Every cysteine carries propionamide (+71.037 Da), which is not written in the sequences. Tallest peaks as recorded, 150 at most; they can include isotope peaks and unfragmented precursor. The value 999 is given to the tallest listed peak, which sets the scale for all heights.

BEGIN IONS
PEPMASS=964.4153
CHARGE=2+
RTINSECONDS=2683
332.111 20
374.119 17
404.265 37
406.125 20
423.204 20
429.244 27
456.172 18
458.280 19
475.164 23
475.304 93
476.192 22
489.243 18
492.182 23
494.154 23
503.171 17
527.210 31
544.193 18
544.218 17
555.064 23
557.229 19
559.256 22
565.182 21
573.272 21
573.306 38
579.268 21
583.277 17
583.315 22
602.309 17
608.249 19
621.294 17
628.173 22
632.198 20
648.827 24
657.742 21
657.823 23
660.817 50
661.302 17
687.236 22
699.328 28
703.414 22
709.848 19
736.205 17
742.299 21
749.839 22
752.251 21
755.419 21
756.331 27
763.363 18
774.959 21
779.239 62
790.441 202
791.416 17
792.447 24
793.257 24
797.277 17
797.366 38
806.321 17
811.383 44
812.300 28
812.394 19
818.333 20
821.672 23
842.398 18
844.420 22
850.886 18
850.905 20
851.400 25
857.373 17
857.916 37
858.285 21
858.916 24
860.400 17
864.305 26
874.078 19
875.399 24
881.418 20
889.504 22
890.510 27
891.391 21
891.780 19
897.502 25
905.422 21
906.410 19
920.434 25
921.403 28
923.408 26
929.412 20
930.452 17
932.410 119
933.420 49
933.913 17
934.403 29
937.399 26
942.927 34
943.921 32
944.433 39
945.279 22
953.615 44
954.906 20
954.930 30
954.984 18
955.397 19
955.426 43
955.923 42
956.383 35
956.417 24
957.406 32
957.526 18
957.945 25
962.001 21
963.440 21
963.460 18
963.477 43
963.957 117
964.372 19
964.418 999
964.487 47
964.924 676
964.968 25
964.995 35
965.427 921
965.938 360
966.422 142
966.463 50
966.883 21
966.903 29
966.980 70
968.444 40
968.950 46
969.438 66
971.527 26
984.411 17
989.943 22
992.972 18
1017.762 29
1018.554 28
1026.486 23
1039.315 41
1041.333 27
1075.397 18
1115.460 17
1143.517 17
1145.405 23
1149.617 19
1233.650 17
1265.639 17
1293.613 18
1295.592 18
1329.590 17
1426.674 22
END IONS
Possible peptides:
#1 DEEEEM(ox)MEVSLDATKR (confidence 0.90)
#2 DEEEEMM(ox)EVSLDATKR (confidence 0.10)
Positional isomers that this scan does not fully resolve.
Mods: oxidation on M6 | Molecular formula: C76H126N20O34S2 | Calculated monoisotopic mass: 1926.8187 Da | Matched intensity: 53% | Cleavages seen: 11 of 15 | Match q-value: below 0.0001 | Taxon: Homo sapiens | Order not shown by the fragments: D1-E2, L11-D12, T14-R16
Assignments (best match): b3 = 374.119, y3 = 404.265, int. EEM(ox) = 406.125, y4-NH3 = 458.280, a4 = 475.164, y4 = 475.304, b4 = 503.171, y5-NH3 = 573.306, b5 = 632.198, y11²⁺ = 648.827, y6 = 703.414, b6 = 779.239, y7 = 790.441, y14²⁺ = 842.398, y8 = 889.504, p-H2O²⁺ = 955.426, p-H2O²⁺+i = 955.923, p-H2O²⁺+2i = 956.417, p²⁺ = 964.418, p²⁺+i = 964.924, p²⁺+2i = 965.427, p²⁺+3i = 965.938, y9 = 1018.554, b8 = 1039.315, y10 = 1149.617

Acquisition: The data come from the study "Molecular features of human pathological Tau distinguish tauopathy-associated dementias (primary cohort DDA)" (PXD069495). This one is from Homo sapiens. Experimental condition: material: cerebral cortex; clinical group: chronic traumatic encephalopathy; extract: sarkosyl-insoluble fraction. The proteins underwent trypsin digestion. MS/MS acquired on timsTOF Pro.